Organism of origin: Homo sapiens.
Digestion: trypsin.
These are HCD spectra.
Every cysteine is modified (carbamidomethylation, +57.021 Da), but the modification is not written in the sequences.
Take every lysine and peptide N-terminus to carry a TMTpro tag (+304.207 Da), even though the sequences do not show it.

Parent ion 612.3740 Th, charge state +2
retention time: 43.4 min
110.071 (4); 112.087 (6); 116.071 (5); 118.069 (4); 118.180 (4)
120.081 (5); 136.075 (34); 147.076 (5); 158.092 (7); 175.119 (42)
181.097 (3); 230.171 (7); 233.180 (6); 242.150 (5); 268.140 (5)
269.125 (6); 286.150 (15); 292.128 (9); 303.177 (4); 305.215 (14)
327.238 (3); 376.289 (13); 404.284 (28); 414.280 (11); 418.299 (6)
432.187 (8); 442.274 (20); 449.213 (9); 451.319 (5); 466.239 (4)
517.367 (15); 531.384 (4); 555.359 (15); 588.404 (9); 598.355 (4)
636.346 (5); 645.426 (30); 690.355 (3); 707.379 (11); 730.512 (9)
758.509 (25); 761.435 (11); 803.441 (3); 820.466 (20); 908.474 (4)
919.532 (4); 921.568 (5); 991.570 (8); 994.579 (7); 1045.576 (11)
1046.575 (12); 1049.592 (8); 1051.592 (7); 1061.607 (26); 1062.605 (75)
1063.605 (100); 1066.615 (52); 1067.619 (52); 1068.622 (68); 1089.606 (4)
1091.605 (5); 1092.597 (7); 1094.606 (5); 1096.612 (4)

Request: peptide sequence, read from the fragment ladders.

The uncharged mass of the precursor at m/z 612.3740 (2+) is 1222.733 Da.

Reading from the C-terminal end, the y series starts at water plus a proton (19.018):
y1 175.119: +156.101 = R
y2 303.177: +128.058 = Q
y3 466.239: +163.062 = Y
y5 636.346: +170.107 = perhaps A + V, or G + L/I (order unknown)
y6 707.379: +71.033 = A
y7 820.466: +113.087 = L/I
Intact peptide (MH+) less the final y ion: 403.27 = V with the terminal +304.21

b fragments, read from the N-terminus, starting with one proton (1.007):
b1 404.284: +403.277 = V with the terminal +304.21
b2 517.367: +113.083 = L/I
b3 588.404: +71.037 = A
b4 645.426: +57.022 = G
b5 758.509: +113.083 = L/I
b6 921.568: +163.059 = Y
Beyond the last b ion, up to the whole peptide (MH+, less water): 284.16 = perhaps Q + R (order unknown)

The peptide comes out as VIAGLYQR, calculated mass 1222.736 Da. The masses do not tell L from I, so that choice is not read from the ladders.

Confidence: 0.99
What each peak is: Imm-R-NH3 112.087, Imm-Y 136.075, y1-NH3+ 158.092, y1+ 175.119, internal IAG 242.150, y2-NH3+ 286.150, y2+ 303.177, cleaved tag 305.215, a1+ 376.289, b1+ 404.284, y3-NH3+ 449.213, y3+ 466.239, b2+ 517.367, b3+ 588.404, y5+ 636.346, b4+ 645.426, y6-NH3+ 690.355, y6+ 707.379, a5+ 730.512, b5+ 758.509, y7-NH3+ 803.441, y7+ 820.466, b6+ 921.568